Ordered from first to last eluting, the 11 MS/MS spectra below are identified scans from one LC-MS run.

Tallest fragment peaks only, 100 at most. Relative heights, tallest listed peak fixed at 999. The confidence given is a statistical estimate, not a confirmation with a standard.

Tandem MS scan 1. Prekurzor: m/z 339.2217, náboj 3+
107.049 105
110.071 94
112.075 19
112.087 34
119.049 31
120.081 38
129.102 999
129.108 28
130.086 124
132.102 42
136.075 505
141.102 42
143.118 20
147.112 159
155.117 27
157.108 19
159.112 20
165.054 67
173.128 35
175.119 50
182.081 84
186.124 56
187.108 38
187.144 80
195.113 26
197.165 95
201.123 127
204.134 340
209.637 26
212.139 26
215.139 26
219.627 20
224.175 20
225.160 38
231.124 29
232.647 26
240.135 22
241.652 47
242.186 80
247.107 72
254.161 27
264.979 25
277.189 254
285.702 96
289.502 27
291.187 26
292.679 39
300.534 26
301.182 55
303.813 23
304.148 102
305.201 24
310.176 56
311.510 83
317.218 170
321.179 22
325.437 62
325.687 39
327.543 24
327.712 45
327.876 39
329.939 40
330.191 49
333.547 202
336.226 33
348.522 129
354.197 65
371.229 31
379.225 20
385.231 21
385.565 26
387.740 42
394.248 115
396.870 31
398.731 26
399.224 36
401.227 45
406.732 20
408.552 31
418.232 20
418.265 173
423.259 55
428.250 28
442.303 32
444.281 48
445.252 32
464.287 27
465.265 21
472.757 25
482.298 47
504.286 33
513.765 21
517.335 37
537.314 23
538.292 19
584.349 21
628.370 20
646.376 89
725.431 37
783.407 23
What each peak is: 147.112 y1, 204.134 y2, 317.218 y3, 159.112 y3^2+, 418.265 y4, 209.637 y4^2+, 517.335 y5, 646.376 y6, 387.740 y7^2+, 444.281 y8^2+, 242.186 b2, 129.102 y1-H2O, 130.086 y1-NH3, 186.124 y2-H2O, 187.108 y2-NH3, 201.123 y4-NH3^2+, 628.370 y6-H2O, 379.225 y7-NH3^2+, 224.175 b2-H2O, 225.160 b2-NH3, 482.298 b4-NH3, 241.652 b4-NH3^2+, 291.187 b5-NH3^2+, 333.547 p-NH3^3+, 371.229 internal IKE
Shortlist:
  KIKEVTLGK (99%)
Matched intensity: 44%

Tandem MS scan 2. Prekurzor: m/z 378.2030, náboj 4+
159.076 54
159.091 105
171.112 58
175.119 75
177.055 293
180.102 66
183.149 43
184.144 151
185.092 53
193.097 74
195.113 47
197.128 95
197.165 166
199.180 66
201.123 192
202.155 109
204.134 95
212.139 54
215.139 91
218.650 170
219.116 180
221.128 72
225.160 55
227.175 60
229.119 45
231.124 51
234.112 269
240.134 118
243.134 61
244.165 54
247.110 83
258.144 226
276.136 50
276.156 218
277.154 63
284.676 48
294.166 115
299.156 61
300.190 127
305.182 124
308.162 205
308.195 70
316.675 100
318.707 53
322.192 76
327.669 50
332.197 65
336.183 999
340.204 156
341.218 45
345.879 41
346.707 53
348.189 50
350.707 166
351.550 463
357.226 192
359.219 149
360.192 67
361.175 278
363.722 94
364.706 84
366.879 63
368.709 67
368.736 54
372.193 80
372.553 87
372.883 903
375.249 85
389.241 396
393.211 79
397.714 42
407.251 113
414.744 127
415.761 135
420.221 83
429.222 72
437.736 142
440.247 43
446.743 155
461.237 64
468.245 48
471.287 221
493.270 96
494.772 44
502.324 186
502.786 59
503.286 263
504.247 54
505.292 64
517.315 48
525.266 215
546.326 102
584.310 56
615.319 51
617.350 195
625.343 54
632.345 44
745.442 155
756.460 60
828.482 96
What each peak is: 204.134 y2, 305.182 y3, 468.245 y4, 525.266 y5, 420.221 y7^2+, 336.183 b6^2+, 429.222 b7^2+, 493.270 b8^2+, 348.189 b9^3+, 327.669 b6-NH3^2+, 159.091 Imm-W
Shortlist:
  RVRSGDWKGYTGK (99%)
Matched intensity: 16%

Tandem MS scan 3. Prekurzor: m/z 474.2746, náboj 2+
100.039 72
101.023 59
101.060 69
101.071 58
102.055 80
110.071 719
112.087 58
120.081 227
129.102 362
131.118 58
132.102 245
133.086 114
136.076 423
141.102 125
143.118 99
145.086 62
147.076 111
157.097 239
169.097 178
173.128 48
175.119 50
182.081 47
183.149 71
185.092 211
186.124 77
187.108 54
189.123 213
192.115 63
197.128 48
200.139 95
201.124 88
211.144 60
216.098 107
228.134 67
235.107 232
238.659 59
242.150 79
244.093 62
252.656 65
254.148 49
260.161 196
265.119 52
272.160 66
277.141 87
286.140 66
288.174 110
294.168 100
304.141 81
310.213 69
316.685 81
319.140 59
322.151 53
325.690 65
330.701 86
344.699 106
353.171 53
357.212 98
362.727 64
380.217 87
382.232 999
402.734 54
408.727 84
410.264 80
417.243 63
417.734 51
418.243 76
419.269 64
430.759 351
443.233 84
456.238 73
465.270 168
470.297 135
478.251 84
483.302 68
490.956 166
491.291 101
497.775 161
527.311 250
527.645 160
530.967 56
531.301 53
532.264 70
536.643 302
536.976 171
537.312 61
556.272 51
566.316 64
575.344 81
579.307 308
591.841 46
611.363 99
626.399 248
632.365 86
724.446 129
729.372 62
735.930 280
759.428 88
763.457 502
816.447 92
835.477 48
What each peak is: 132.102 y1, 189.123 y2, 260.161 y3, 470.297 y5, 626.399 y6, 763.457 y7, 382.232 y7^2+, 430.759 y8^2+, 185.092 b2, 322.151 b3, 478.251 b4, 344.699 b6^2+, 759.428 b7, 380.217 b7^2+, 816.447 b8, 408.727 b8^2+, 242.150 y3-H2O, 304.141 b3-H2O, 157.097 a2, 465.270 p-H2O^2+, 110.071 Imm-H, 112.087 Imm-R-NH3
Shortlist:
  SPHRPLAGL (99%)
Matched intensity: 39%

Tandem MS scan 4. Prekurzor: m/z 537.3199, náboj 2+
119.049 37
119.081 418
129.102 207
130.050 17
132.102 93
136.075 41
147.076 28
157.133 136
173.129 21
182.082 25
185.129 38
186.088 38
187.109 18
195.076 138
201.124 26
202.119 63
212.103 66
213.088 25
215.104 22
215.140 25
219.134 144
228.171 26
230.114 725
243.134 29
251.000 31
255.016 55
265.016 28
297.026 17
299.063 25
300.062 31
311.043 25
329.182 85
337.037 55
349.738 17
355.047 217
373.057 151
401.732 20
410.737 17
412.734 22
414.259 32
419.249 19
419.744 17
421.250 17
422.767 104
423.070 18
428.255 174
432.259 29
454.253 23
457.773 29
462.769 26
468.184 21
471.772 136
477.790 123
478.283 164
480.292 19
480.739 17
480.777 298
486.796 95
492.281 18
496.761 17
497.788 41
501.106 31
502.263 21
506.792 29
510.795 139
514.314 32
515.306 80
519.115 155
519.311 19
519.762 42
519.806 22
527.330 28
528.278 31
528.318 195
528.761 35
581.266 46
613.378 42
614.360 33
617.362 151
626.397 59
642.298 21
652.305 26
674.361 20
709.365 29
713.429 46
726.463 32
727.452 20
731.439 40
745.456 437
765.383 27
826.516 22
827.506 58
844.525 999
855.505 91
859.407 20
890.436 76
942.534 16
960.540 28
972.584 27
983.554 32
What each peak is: 132.102 y1, 219.134 y2, 617.362 y5, 745.456 y6, 844.525 y7, 422.767 y7^2+, 972.584 y8, 486.796 y8^2+, 230.114 b2, 329.182 b3, 613.378 b5, 726.463 b6, 855.505 b7, 428.255 b7^2+, 942.534 b8, 471.772 b8^2+, 201.124 y2-H2O, 727.452 y6-H2O, 826.516 y7-H2O, 827.506 y7-NH3, 477.790 y8-H2O^2+, 478.283 y8-NH3^2+, 212.103 b2-H2O, 213.088 b2-NH3, 419.249 b7-H2O^2+, 419.744 b7-NH3^2+, 462.769 b8-H2O^2+, 202.119 a2, 528.318 p-H2O^2+, 215.140 internal LE-CO, 228.171 internal VK, 243.134 internal LE, 527.330 internal KRLE
Shortlist:
  TQVKRLESL (99%)
Matched intensity: 54%

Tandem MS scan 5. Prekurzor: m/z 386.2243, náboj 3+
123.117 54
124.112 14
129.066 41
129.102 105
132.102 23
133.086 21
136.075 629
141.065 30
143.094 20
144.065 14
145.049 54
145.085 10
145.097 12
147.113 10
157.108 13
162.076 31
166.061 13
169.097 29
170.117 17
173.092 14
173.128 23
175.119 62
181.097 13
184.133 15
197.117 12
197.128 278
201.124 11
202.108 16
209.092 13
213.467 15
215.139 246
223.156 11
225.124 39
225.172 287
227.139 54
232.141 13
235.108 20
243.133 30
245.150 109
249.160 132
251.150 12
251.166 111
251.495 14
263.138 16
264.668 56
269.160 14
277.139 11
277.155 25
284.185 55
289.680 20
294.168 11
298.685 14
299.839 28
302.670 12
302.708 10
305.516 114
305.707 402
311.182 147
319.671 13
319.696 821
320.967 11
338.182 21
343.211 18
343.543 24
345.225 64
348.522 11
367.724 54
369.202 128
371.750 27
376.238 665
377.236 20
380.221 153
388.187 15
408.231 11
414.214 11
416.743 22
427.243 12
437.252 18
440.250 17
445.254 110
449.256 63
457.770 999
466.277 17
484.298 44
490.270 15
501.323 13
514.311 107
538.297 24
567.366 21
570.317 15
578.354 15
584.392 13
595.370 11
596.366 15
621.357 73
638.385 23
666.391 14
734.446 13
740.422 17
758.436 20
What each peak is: 175.119 y1, 232.141 y2, 345.225 y3, 501.323 y4, 251.166 y4^2+, 638.385 y5, 319.696 y5^2+, 376.238 y6^2+, 457.770 y7^2+, 305.516 y7^3+, 514.311 y8^2+, 343.211 y8^3+, 243.133 b2, 157.108 y1-H2O, 484.298 y4-NH3, 621.357 y5-NH3, 311.182 y5-NH3^2+, 734.446 y6-NH3, 367.724 y6-NH3^2+, 449.256 y7-NH3^2+, 225.124 b2-H2O, 388.187 b3-H2O, 319.671 b5-H2O^2+, 215.139 a2, 380.221 p-H2O^3+, 223.156 internal IH-CO, 249.160 internal LY-CO, 251.150 internal IH, 277.155 internal LY, 294.168 internal HR, 414.214 internal YIH, 570.317 internal YIHR, 136.075 Imm-Y
Shortlist:
  ELYIHRIGR (99%)
Matched intensity: 64%

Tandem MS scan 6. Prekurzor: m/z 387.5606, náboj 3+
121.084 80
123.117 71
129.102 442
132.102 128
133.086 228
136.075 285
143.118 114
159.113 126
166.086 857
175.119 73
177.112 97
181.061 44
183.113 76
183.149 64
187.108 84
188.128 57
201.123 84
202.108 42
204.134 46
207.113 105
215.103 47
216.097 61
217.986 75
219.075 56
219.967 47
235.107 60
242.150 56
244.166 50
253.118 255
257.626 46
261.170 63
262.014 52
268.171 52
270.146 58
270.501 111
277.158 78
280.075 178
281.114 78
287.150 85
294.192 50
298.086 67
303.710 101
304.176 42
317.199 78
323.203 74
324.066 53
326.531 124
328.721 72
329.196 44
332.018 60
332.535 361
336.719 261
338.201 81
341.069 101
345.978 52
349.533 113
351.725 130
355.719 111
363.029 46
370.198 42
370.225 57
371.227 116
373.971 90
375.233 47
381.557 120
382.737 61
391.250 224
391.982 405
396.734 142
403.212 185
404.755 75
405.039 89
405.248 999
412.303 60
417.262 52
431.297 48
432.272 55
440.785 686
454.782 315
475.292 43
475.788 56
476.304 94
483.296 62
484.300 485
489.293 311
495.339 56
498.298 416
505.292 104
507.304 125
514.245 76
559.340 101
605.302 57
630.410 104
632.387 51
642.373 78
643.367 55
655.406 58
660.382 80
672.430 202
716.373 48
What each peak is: 166.086 y1, 253.118 y2, 507.304 y8^2+, 304.176 b2, 417.262 b3, 672.430 b5, 336.719 b5^2+, 405.248 b6^2+, 454.782 b7^2+, 498.298 b8^2+, 235.107 y2-H2O, 287.150 b2-NH3, 655.406 b5-NH3, 396.734 b6-NH3^2+, 489.293 b8-H2O^2+, 381.557 p-H2O^3+
Shortlist:
  FRLVRHVSF (99%)
Matched intensity: 33%

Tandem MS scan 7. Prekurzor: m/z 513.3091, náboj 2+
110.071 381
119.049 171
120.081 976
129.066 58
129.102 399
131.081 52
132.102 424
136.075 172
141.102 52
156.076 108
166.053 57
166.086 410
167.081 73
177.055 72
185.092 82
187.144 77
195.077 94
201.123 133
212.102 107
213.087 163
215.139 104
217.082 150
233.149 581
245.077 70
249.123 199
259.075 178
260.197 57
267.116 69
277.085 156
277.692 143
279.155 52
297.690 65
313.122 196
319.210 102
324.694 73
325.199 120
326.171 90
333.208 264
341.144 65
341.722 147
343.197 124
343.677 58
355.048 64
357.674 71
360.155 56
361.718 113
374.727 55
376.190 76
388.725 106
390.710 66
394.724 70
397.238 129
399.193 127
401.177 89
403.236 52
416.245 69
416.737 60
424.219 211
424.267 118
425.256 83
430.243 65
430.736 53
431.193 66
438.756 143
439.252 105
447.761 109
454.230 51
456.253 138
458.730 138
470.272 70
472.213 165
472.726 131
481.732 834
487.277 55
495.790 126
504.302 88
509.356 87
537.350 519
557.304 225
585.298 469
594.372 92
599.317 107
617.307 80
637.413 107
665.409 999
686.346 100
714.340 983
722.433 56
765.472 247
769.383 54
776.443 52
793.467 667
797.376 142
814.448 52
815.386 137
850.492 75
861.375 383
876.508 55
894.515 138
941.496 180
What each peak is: 132.102 y1, 233.149 y2, 325.199 b3, 424.267 b4, 537.350 b5, 665.409 b6, 333.208 b6^2+, 793.467 b7, 397.238 b7^2+, 894.515 b8, 447.761 b8^2+, 215.139 y2-H2O, 343.197 y3-H2O, 324.694 b6-NH3^2+, 776.443 b7-NH3, 388.725 b7-NH3^2+, 876.508 b8-H2O, 438.756 b8-H2O^2+, 439.252 b8-NH3^2+, 141.102 a2, 509.356 a5, 637.413 a6, 765.472 a7, 504.302 p-H2O^2+, 594.372 internal PRVLQ, 722.433 internal PRVLQQ
Shortlist:
  APRVLQQTL (99%)
Matched intensity: 33%

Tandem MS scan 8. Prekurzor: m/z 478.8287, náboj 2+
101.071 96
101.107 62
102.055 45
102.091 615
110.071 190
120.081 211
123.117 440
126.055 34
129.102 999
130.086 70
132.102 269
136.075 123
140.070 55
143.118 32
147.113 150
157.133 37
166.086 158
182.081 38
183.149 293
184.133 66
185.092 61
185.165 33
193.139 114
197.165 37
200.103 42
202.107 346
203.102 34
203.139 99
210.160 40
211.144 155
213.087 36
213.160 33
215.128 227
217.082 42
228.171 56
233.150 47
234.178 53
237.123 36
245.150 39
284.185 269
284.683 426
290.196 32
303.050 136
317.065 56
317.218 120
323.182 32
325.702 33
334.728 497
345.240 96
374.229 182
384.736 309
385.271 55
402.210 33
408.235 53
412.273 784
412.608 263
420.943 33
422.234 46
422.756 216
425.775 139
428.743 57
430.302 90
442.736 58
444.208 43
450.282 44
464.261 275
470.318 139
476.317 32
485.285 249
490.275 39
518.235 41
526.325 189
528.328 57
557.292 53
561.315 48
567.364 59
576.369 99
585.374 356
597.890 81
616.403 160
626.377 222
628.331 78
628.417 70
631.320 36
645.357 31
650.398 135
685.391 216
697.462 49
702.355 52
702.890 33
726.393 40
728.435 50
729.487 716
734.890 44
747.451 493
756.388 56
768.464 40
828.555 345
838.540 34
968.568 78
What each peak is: 147.113 y1, 317.218 y3, 430.302 y4, 616.403 y6, 729.487 y7, 828.555 y8, 228.171 b2, 697.462 b7, 129.102 y1-H2O, 130.086 y1-NH3, 210.160 b2-H2O, 211.144 b2-NH3, 101.107 a1, 470.318 p-NH3^2+
Shortlist:
  KVLSVIGLK (99%)
Matched intensity: 22%

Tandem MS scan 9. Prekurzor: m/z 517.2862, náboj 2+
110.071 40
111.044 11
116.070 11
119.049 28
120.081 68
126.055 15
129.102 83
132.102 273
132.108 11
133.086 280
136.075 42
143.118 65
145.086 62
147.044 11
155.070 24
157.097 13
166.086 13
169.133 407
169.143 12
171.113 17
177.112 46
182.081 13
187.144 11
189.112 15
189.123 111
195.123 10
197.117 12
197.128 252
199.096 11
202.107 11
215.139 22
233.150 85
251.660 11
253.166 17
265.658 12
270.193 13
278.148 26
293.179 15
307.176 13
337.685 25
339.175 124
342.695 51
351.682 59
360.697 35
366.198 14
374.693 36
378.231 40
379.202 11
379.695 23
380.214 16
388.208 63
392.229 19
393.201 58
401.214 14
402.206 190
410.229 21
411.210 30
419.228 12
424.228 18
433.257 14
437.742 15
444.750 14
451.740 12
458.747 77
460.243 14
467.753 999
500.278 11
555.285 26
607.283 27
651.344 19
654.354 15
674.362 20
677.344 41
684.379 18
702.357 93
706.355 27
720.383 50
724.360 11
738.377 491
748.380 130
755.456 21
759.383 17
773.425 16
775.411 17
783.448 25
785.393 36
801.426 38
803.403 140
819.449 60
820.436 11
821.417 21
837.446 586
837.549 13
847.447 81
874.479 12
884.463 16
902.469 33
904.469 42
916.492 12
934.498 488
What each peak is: 132.102 y1, 233.150 y2, 380.214 y3, 651.344 y5, 738.377 y6, 837.446 y7, 419.228 y7^2+, 934.498 y8, 467.753 y8^2+, 197.128 b2, 654.354 b6, 801.426 b7, 401.214 b7^2+, 902.469 b8, 451.740 b8^2+, 215.139 y2-H2O, 916.492 y8-H2O, 458.747 y8-H2O^2+, 884.463 b8-H2O, 169.133 a2, 773.425 a7, 874.479 a8, 555.285 internal PVSRD, 702.357 internal PVSRDF, 120.081 Imm-F
Shortlist:
  VPVSRDFTL (99%)
Matched intensity: 60%

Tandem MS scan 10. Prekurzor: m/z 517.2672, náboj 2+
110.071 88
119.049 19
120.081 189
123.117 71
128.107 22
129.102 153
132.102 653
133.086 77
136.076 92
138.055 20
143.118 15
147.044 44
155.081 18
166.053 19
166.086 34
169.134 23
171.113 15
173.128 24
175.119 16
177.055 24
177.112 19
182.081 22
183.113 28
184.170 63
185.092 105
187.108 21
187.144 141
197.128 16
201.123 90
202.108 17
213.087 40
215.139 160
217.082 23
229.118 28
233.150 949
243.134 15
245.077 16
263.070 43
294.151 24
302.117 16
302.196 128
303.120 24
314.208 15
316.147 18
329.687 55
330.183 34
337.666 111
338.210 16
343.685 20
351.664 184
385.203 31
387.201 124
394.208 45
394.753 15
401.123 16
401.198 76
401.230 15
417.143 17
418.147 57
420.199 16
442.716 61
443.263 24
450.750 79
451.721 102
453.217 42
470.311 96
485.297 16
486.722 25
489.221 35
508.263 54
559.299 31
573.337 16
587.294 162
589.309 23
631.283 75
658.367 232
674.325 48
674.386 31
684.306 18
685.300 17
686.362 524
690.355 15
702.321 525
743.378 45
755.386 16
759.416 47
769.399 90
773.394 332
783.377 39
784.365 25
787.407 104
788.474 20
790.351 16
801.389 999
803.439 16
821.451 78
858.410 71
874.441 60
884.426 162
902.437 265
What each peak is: 132.102 y1, 233.150 y2, 674.386 y6, 821.451 y7, 213.087 b2, 631.283 b5, 316.147 b5^2+, 702.321 b6, 351.664 b6^2+, 801.389 b7, 401.198 b7^2+, 902.437 b8, 451.721 b8^2+, 215.139 y2-H2O, 314.208 y3-H2O, 803.439 y7-H2O, 450.750 y8-H2O^2+, 684.306 b6-H2O, 685.300 b6-NH3, 783.377 b7-H2O, 784.365 b7-NH3, 884.426 b8-H2O, 442.716 b8-H2O^2+, 185.092 a2, 674.325 a6, 773.394 a7, 874.441 a8, 508.263 p-H2O^2+, 143.118 internal AV-CO, 171.113 internal AV, 173.128 internal VT-CO, 183.113 internal VT-H2O, 201.123 internal VT, 401.230 internal PFR, 587.294 internal PFRDA, 686.362 internal PFRDAV, 120.081 Imm-F
Shortlist:
  DPFRDAVTL (99%)
Matched intensity: 69%

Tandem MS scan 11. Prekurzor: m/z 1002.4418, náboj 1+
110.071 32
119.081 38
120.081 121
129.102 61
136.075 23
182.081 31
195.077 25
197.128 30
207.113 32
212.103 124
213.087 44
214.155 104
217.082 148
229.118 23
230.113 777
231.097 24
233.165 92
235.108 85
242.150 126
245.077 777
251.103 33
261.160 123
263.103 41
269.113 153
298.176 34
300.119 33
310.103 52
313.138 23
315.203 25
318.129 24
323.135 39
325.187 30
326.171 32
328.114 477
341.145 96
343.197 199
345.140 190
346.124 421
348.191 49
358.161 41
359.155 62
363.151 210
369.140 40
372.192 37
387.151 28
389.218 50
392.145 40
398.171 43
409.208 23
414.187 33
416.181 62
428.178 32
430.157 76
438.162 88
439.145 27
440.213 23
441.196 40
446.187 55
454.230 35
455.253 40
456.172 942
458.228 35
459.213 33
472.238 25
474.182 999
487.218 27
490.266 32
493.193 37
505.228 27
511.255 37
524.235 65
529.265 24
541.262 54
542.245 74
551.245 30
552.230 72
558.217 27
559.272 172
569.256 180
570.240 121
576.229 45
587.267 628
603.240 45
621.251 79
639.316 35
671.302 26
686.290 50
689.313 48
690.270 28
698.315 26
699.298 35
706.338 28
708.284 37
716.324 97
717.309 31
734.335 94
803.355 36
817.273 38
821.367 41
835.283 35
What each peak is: 182.081 y1, 269.113 y2, 416.181 y3, 529.265 y4, 245.077 b2, 346.124 b3, 474.182 b4, 587.267 b5, 734.335 b6, 821.367 b7, 251.103 y2-H2O, 398.171 y3-H2O, 511.255 y4-H2O, 639.316 y5-H2O, 456.172 b4-H2O, 569.256 b5-H2O, 570.240 b5-NH3, 716.324 b6-H2O, 717.309 b6-NH3, 803.355 b7-H2O, 217.082 a2, 318.129 a3, 446.187 a4, 559.272 a5, 706.338 a6, 207.113 internal FS-CO, 212.103 internal TQ-H2O, 213.087 internal ET-H2O, 214.155 internal QI-CO, 230.113 internal TQ, 231.097 internal ET, 233.165 internal IF-CO, 235.108 internal FS, 242.150 internal QI, 261.160 internal IF, 325.187 internal TQI-H2O, 341.145 internal ETQ-H2O, 343.197 internal TQI, 348.191 internal IFS, 359.155 internal ETQ, 389.218 internal QIF, 472.238 internal ETQI, 490.266 internal TQIF, 120.081 Imm-F, 136.075 Imm-Y
Shortlist:
  DETQIFSY (99%)
Matched intensity: 72%

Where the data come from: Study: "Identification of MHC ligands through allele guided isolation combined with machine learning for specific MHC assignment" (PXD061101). The sample was obtained from Homo sapiens. The study tests how the acetonitrile concentration used to elute MHC class I ligands from C18 cartridges changes which ligands are recovered, including modified peptides and allele-specific ligands. Immunoprecipitated MHC eluates from one cell line lysate were split and eluted with 5%, 20%, 35%, 50% acetonitrile or a sequential mix. The data also support a new MHC class I ligand prediction algorithm. Sample conditions: strain: LP-1; material: cell line MHC class I immunopeptides; extract: 35% acetonitrile C18 elution. Keep in mind that nobody digested this sample with a protease before measuring it. Acquired on Q Exactive with HCD.